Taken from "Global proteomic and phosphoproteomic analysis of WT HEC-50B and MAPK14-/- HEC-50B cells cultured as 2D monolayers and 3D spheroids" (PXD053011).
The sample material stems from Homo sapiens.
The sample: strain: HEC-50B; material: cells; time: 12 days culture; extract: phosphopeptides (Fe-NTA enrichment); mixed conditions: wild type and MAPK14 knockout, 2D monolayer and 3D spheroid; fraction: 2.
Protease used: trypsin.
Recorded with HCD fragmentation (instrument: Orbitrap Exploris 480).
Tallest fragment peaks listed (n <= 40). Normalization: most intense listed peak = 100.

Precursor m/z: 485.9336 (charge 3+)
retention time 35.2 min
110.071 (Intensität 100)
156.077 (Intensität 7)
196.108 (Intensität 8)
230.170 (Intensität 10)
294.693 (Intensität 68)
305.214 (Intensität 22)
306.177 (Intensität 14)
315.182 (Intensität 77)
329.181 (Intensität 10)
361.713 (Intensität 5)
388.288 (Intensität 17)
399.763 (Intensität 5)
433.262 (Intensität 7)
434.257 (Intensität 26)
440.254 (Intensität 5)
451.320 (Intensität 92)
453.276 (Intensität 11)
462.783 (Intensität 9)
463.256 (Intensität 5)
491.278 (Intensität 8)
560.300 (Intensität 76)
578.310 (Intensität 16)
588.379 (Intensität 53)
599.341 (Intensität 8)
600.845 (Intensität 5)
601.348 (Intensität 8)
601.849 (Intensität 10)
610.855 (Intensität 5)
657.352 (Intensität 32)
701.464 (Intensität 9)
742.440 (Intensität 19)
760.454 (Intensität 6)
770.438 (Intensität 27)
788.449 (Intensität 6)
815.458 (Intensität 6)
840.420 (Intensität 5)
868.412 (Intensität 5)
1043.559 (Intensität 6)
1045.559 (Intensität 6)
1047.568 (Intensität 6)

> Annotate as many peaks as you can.
110.071 Imm-H, 451.320 y1, 560.300 b3-H3PO4, 294.693 y2++, 588.379 y2, 657.352 b4-H3PO4, 770.438 b5-H3PO4, 434.257 b1, 305.214 cleaved tag, 453.276 precursor-H3PO4+++, 701.464 y3, 462.783 y6-H3PO4++, 491.278 b2, 399.763 y4++, 868.412 b5, 840.420 a5

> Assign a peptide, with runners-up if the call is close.
(+304.21)-EGS(+79.97)PLHK(+304.21)
How sure: confident, 99%

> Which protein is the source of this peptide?
CAP-Gly domain-containing linker protein 2 (CLIP2, Q9UDT6), residues 40 to 46.